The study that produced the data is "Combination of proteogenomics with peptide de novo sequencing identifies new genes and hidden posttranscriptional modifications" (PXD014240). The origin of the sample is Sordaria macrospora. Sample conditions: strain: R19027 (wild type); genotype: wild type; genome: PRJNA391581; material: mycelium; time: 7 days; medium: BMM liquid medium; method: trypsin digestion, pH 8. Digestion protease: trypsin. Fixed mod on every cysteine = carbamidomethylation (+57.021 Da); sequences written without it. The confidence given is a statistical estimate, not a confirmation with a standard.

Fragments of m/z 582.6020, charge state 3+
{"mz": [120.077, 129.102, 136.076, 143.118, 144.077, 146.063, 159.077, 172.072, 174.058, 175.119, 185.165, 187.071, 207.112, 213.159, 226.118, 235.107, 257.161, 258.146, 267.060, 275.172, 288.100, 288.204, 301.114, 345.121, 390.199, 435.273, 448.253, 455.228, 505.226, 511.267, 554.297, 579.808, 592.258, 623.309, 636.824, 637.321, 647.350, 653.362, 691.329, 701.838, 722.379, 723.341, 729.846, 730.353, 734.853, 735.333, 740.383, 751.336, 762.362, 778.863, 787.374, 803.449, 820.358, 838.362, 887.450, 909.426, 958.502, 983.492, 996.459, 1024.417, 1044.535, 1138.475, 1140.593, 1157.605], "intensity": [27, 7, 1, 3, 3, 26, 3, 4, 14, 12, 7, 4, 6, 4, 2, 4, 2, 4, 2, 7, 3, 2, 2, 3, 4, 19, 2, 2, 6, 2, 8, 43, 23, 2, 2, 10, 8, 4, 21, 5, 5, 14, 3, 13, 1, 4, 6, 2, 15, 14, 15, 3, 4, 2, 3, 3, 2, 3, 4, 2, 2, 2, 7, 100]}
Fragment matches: y1 = 175.119; y2 = 288.204; y3 = 435.273; y5 = 647.350; y6 = 803.449; y9 = 1157.605; y10++ = 636.824; y12++ = 729.846; b1 = 174.058; b2 = 288.100; b3 = 345.121; y9-NH3 = 1140.593; a1 = 146.063; int(NGE) = 301.114; int(PQERPD) = 723.341
ID: (+42.01)-MNGEDPQERPDFIR 99%
Mods: acetylation on the N-terminus | Chemical formula: C73H112N22O26S | Precursor error: +0.2 ppm | Bonds covered: 10 of 13 | From protein: Eukaryotic translation initiation factor 3 subunit K (SMACR_06053, A0A8S8ZHC4) | Residues: 1-14 | Organism: Sordaria macrospora | Precursor neutral mass: 1744.784 Da